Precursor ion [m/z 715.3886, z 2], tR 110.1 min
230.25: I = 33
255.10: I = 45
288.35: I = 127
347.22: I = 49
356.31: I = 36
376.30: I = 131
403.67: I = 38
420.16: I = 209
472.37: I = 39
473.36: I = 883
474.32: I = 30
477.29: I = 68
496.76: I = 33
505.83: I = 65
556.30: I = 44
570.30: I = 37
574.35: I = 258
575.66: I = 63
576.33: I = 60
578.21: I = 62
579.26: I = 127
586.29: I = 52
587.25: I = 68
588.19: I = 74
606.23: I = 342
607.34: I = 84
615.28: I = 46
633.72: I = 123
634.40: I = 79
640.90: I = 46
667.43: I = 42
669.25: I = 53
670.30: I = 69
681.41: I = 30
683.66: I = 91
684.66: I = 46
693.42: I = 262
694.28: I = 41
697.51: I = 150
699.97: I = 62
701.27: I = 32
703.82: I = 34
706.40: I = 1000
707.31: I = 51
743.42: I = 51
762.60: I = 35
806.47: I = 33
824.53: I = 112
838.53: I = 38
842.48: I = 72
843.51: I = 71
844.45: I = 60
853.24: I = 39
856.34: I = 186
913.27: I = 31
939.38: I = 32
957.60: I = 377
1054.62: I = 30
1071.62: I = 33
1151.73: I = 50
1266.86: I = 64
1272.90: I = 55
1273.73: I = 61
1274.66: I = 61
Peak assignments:
m/z 376.30: y1 +K[TMT6plex]
m/z 473.36: y2 +P
m/z 574.35: y3 +T
m/z 356.31: y4++ +H
m/z 824.53: y5 +I
m/z 505.83: y6++ +W
m/z 579.26: y7++ +F
m/z 420.16: b3 +[Acetyl]-TEF
m/z 606.23: b4 +W
m/z 856.34: b6 +IH
m/z 957.60: b7 +T
m/z 1054.62: b8 +P
m/z 556.30: y3-H2O
m/z 693.42: y4-H2O
m/z 806.47: y5-H2O
m/z 255.10: b2-H2O
m/z 588.19: b4-H2O
m/z 701.27: b5-H2O
m/z 939.38: b7-H2O
m/z 578.21: a4
m/z 706.40: precursor-H2O++
m/z 474.32: y2 13C
m/z 607.34: b4 13C
m/z 694.28: y4-H2O 13C
Proposed peptide: [Acetyl]-TEFWIHTPK[TMT6plex]
Match confidence: 0.99
PTMs: acetylation on the N-terminus and a TMT 6/10/11-plex tag on K9 | Molecular formula: C66[13C]4H101N14[15N]O17 | Monoisotopic mass: 1428.7604 Da | Precursor mass error: +1.5 ppm | Share of listed intensity explained: 66% | Bonds covered: 7 of 8 | Protein: WW domain-binding protein 4 (PAPYR_11147, A0ABQ8U4D9) | Organism: Paratrimastix pyriformis | Order not shown by the fragments: T1-E2

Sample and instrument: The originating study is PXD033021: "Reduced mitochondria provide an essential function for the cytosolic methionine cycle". Source organism: Paratrimastix pyriformis. Recorded for this sample: material: cells; tmt channels: differential centrifugation subcellular fractions (LOPIT). The protease here was trypsin. Measured on Orbitrap Fusion (CID). Fragments were measured at unit resolution, so match them within 0.5 m/z.